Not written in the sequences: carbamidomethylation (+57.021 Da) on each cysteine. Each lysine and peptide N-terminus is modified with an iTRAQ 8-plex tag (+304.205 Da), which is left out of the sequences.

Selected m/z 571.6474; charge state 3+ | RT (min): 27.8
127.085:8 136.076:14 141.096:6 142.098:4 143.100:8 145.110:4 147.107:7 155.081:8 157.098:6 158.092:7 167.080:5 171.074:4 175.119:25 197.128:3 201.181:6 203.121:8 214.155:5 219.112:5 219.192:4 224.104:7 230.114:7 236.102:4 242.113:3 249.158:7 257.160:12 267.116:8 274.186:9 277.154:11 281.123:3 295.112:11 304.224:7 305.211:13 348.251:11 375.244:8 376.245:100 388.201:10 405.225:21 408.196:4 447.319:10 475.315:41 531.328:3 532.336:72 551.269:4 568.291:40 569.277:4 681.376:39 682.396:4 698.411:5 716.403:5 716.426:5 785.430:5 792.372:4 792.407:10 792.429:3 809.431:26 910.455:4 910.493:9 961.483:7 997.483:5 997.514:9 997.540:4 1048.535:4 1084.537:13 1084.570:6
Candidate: AVGPSSTQLYMVR (confidence 99%)
Molecular formula: C68[13C]7H125N20[15N]O22S | Intensity explained: 81% | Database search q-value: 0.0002
Interpreted peaks:
175.119,y1+ +R
274.186,y2+ +V
405.225,y3+ +M
203.121,y3++
568.291,y4+ +Y
681.376,y5+ +L
809.431,y6+ +Q
910.493,y7+ +T
997.514,y8+ +S
1084.537,y9+ +S
376.245,b1+ +A
475.315,b2+ +V
532.336,b3+ +G
716.426,b5+ +PS
158.092,y1-NH3+
257.160,y2-NH3+
388.201,y3-NH3+
551.269,y4-NH3+
792.407,y6-NH3+
698.411,b5-H2O+
348.251,a1+
447.319,a2+
127.085,int(GP-CO)
155.081,int(GP)
157.098,int(VG)
224.104,int(GPS-H2O)
230.114,int(TQ)
242.113,int(GPS)
249.158,int(LY-CO)
267.116,int(YM-CO)
277.154,int(LY)
295.112,int(YM)
408.196,int(LYM)
136.076,Imm-Y
305.211,cleaved tag

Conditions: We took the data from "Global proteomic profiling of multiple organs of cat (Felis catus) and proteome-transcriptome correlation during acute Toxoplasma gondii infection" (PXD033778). The sample comes from Felis catus. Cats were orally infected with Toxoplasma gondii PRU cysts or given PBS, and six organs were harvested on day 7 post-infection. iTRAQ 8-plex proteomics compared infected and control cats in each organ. The sample: time: 7 days post-infection. The peptides result from digestion with trypsin. The mass spectrometer was TripleTOF 5600.